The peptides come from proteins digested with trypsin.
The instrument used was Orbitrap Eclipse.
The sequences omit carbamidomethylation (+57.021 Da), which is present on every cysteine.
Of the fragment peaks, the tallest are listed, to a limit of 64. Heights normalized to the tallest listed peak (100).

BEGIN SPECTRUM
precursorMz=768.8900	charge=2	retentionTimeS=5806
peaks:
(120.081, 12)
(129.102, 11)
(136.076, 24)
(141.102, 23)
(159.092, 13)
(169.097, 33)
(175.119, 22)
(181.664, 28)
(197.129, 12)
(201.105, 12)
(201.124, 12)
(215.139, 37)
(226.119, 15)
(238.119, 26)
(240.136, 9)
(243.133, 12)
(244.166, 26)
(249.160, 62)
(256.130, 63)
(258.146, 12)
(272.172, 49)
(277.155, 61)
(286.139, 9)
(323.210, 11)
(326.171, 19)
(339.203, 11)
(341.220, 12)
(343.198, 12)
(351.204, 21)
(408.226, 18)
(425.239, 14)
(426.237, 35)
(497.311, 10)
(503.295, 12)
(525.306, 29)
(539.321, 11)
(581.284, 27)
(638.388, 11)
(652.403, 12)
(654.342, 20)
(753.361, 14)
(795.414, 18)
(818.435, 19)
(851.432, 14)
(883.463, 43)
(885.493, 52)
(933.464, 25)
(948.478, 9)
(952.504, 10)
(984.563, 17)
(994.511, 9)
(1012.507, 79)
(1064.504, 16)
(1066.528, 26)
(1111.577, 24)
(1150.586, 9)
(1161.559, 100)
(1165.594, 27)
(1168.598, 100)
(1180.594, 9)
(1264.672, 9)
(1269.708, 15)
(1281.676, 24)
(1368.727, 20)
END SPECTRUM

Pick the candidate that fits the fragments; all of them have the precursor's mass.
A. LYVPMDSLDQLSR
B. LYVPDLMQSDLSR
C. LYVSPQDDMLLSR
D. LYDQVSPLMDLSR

A, peptide LYVPMDSLDQLSR. b and y ions matched: 8 for A, 5 for B, 4 for C and 2 for D.

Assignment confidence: secure, 99%
Assigned peaks:
- 175.119: y1
- 503.295: y4
- 818.435: y7
- 933.464: y8
- 1064.504: y9
- 1161.559: y10
- 581.284: y10^2
- 277.155: b2
- 249.160: a2
- 136.076: imm. Y
Looks chimeric with: ELASWEPDLVVNTGDNLAHPK (3+), giving b2 243.133, y2 244.166, y8 851.432, y10 1066.528, y11 1165.594, y12 1264.672